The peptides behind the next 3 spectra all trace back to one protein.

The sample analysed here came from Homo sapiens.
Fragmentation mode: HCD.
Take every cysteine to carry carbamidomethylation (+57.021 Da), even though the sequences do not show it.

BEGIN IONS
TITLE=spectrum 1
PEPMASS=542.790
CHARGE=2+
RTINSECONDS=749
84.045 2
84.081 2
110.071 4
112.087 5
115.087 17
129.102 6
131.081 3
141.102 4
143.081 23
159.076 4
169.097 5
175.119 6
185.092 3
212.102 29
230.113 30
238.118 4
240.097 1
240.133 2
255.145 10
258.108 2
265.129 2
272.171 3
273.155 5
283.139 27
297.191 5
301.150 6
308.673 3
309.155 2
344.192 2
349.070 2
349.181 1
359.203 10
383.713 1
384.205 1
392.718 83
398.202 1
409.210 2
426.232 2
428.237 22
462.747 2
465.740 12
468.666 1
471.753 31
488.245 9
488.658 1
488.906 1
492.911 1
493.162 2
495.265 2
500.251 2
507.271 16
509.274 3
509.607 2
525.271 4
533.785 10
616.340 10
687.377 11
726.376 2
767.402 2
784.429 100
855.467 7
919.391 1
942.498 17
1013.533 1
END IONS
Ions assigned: y7 784.43, y7++ 392.72, y9++ 471.75, b3 230.11, b3-H2O 212.10, b4-H2O 283.14, b2 143.08, y8++ 428.24, a2 115.09, y9 942.50, y10++ 507.27, y6 687.38, parent-H2O++ 533.79, y3 359.20, y2-NH3 255.15, y5 616.34, y4 488.25, y8 855.47, y1 175.12, b4 301.15, imm R-NH3 112.09, AP internal 169.10, PAK internal 297.19, a4 273.16, AS internal 159.08, AP-CO internal 141.10, SP internal 185.09, y5++ 308.67, AS-CO internal 131.08, y2 272.17, y7-NH3 767.40, APA internal 240.13, y9-H2O++ 462.75, imm K-NH3 84.08, y6++ 344.19, b8 726.38, PAKE internal 426.23, imm E-H2O 84.05, y7-NH3++ 384.21, y10 1013.53, y7-H2O++ 383.71, b5 398.20
Best hit: AASAPAKESPR
Estimated confidence: 0.99

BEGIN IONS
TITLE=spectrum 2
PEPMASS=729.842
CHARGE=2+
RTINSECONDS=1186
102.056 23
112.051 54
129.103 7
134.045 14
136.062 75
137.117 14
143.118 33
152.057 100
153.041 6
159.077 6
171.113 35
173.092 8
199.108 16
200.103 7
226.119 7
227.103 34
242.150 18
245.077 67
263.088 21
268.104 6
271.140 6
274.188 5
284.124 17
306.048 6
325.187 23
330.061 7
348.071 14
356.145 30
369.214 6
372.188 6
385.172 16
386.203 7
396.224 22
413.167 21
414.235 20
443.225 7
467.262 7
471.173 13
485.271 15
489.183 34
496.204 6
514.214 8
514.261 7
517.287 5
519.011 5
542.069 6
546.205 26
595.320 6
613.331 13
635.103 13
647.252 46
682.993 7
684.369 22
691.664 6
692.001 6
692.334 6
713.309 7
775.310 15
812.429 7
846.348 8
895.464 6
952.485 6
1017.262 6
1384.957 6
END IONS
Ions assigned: y2-H2O 245.08, y6 647.25, b2 171.11, y4 489.18, PE internal 227.10, a2 143.12, PEE internal 356.15, y5 546.21, imm E 102.06, b4-H2O 325.19, b8 684.37, b5-H2O 396.22, GPEE internal 413.17, y2 263.09, b5 414.24, b3 242.15, GPE internal 284.12, PE-CO internal 199.11, TGPE internal 385.17, y7 775.31, b6 485.27, y1 134.05, y4-H2O 471.17, b7 613.33, y8 846.35, AT internal 173.09, b9 812.43, AQ internal 200.10, b6-H2O 467.26, b10-H2O 895.46, TG internal 159.08, b7-H2O 595.32, TAAQ internal 372.19, AAQ internal 271.14, b11-H2O 952.49
Best hit: AVATAAQAQTGPEED
Estimated confidence: 0.99

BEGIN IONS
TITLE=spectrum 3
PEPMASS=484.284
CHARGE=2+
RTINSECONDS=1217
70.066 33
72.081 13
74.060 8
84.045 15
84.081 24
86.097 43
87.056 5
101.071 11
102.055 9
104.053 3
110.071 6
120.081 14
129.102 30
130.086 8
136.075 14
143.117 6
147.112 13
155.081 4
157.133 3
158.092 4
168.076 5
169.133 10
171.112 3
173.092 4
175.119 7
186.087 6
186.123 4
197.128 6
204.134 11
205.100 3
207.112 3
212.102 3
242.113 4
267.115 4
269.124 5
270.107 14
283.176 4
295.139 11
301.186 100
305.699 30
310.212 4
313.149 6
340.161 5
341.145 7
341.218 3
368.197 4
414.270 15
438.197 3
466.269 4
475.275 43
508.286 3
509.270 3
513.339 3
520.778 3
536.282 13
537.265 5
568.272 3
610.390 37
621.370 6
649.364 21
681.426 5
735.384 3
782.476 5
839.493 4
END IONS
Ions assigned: y3 301.19, parent-H2O++ 475.28, imm L/I 86.10, y6 610.39, imm P 70.07, y1-H2O 129.10, y6++ 305.70, imm K-NH3 84.08, b7-H2O 649.36, imm Q-NH3 84.05, y4 414.27, b3-NH3 270.11, b6-H2O 536.28, y1 147.11, imm V 72.08, y2 204.13, a1 101.07, PV-CO internal 169.13, y1-NH3 130.09, imm T 74.06, b4-NH3 341.15, b2 186.09, PV internal 197.13, y8 782.48, b6-NH3 537.27, y7 681.43, b4-H2O 340.16, b2-H2O 168.08, b3-H2O 269.12, y3-H2O 283.18, TA internal 173.09, y9 839.49, PG internal 155.08, PVL internal 310.21, y2-H2O 186.12, a2 158.09, y5 513.34, b5-NH3 438.20, y7++ 341.22
Best hit: QGTAPVLPGK
Estimated confidence: 0.99

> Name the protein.
Treacle protein (TCOF1, Q13428).

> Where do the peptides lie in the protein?
AASAPAKESPR (373-383), QGTAPVLPGK (737-746), AVATAAQAQTGPEED (853-867).

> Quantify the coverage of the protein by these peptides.
2% coverage, from 36 of 1488 residues.